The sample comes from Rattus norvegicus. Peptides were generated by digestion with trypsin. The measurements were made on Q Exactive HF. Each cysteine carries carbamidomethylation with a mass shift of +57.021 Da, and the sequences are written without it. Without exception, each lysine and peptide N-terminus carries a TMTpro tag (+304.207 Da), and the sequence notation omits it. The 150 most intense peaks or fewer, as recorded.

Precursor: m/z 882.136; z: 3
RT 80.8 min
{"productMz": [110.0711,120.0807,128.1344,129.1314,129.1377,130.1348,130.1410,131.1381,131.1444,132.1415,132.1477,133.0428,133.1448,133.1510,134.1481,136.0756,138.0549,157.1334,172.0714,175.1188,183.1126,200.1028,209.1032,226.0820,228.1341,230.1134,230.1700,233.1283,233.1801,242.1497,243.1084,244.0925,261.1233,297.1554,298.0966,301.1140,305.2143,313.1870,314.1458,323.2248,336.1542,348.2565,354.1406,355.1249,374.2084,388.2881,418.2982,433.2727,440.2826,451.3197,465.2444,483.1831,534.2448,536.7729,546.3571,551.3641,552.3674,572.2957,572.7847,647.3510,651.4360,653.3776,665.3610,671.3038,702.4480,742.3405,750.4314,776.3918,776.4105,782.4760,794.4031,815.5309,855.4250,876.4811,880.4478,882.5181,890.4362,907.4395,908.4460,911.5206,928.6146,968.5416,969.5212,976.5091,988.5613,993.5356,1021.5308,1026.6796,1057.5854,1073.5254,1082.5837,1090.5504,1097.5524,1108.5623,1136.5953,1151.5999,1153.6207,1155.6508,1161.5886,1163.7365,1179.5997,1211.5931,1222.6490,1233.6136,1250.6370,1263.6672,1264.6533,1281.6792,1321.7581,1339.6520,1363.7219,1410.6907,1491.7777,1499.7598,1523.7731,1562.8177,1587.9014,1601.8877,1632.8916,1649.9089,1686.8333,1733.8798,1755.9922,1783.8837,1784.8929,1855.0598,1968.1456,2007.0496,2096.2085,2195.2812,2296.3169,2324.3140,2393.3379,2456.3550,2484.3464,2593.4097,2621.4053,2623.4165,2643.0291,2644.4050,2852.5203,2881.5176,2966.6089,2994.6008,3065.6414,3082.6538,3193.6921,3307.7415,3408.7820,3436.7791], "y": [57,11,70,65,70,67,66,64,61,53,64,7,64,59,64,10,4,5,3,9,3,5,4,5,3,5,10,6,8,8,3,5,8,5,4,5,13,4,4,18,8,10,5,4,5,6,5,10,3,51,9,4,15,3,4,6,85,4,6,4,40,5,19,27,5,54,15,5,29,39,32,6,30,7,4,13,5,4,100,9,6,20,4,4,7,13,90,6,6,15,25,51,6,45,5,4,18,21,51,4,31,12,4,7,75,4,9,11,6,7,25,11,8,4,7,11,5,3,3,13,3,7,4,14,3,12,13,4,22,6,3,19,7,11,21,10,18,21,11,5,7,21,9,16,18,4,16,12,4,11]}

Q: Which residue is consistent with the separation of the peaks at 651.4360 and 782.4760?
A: The match is methionine (M): gap 131.0400, residue mass 131.0405.

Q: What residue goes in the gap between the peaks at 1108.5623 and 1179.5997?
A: Gap: 71.0374 | Match: alanine (A) | Residue mass: 71.0371

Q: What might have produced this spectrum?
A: CLSENISAAIQANGEMVTK
Posterior probability: 0.99

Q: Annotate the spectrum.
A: 128.1344: reporter ion, 129.1314: reporter ion, 129.1377: reporter ion, 130.1348: reporter ion, 130.1410: reporter ion, 131.1381: reporter ion, 131.1444: reporter ion, 132.1415: reporter ion, 132.1477: reporter ion, 133.0428: immonium C(cam), 133.1448: reporter ion, 133.1510: reporter ion, 134.1481: reporter ion, 172.0714: internal NG, 200.1028: internal QA, 226.0820: internal EN-H2O, 228.1341: internal NI, 230.1134: internal SAA, 242.1497: internal IQ, 243.1084: internal ANG, 244.0925: internal EN, 301.1140: internal NGE, 305.2143: intact tag, 313.1870: internal AIQ, 314.1458: internal QAN, 451.3197: y(1), 465.2444: b(1), 552.3674: y(2), 647.3510: b(3)-H2O, 651.4360: y(3), 665.3610: b(3), 776.3918: b(4)-H2O, 782.4760: y(4), 794.4031: b(4), 880.4478: a(5), 890.4362: b(5)-H2O, 908.4460: b(5), 911.5206: y(5), 968.5416: y(6), 993.5356: a(6), 1021.5308: b(6), 1082.5837: y(7), 1090.5504: b(7)-H2O, 1108.5623: b(7), 1136.5953: y(8)-NH3, 1151.5999: a(8), 1153.6207: y(8), 1161.5886: b(8)-H2O, 1179.5997: b(8), 1222.6490: a(9), 1233.6136: b(9)-NH3, 1250.6370: b(9), 1263.6672: y(9)-H2O, 1264.6533: y(9)-NH3, 1281.6792: y(9), 1363.7219: b(10), 1491.7777: b(11), 1562.8177: b(12), 1733.8798: b(14), 2644.4050: precursor

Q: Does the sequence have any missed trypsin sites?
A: No site was missed.

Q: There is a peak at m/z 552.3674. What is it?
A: The identity of the m/z 552.3674 peak is y(2): the last 2 residues (TK), charge 1+.

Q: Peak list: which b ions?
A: b1, b3, b4, b5, b6, b7, b8, b9, b10, b11, b12 and b14.